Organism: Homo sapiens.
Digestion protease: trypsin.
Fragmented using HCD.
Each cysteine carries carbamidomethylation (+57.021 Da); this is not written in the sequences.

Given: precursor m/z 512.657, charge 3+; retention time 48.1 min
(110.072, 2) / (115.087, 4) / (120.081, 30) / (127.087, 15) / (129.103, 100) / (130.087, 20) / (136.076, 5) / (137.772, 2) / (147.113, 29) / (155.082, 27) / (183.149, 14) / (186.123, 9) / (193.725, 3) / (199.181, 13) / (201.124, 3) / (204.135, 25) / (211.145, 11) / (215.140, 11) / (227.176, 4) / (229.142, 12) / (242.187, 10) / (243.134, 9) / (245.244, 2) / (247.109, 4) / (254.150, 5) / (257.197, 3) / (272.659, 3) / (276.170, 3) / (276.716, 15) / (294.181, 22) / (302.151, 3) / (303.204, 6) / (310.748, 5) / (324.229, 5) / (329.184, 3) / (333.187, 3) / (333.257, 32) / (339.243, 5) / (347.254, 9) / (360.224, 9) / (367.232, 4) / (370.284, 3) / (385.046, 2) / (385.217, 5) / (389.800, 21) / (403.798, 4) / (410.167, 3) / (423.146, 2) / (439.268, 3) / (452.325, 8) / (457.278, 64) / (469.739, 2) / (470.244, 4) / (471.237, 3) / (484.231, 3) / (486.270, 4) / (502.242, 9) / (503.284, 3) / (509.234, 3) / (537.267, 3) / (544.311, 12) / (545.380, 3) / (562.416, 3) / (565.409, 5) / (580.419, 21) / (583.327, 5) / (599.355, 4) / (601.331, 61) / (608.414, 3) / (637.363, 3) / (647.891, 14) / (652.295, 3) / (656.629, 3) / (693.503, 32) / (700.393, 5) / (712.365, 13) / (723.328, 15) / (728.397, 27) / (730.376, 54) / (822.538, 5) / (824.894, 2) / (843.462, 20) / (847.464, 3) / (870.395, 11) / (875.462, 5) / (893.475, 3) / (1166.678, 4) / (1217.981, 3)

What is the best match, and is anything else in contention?
LKKPILLEGSPGVGK, 99%

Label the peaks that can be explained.
127.09 -> PG-CO internal, 129.10 -> y(1)-H2O+, 130.09 -> y(1)-NH3+, 147.11 -> y(1)+, 155.08 -> PG internal, 183.15 -> PI-CO internal, 186.12 -> y(2)-H2O+, 199.18 -> IL-CO internal, 204.14 -> y(2)+, 211.15 -> PI internal, 215.14 -> LE-CO internal, 227.18 -> IL internal, 229.14 -> y(5)++, 242.19 -> b(2)+, 243.13 -> LE internal, 254.15 -> PGV internal, 257.20 -> KK internal, 272.66 -> y(6)++, 303.20 -> y(3)+, 324.23 -> PIL internal, 339.24 -> KPI internal, 347.25 -> b(6)++, 360.22 -> y(4)+, 370.28 -> b(3)+, 403.80 -> b(7)++, 452.33 -> KPIL internal, 457.28 -> y(5)+, 544.31 -> y(6)+, 580.42 -> b(5)+, 583.33 -> y(7)-H2O+, 601.33 -> y(7)+, 647.89 -> y(13)++, 693.50 -> b(6)+, 712.37 -> y(8)-H2O+, 730.38 -> y(8)+, 843.46 -> y(9)+, 1166.68 -> y(12)+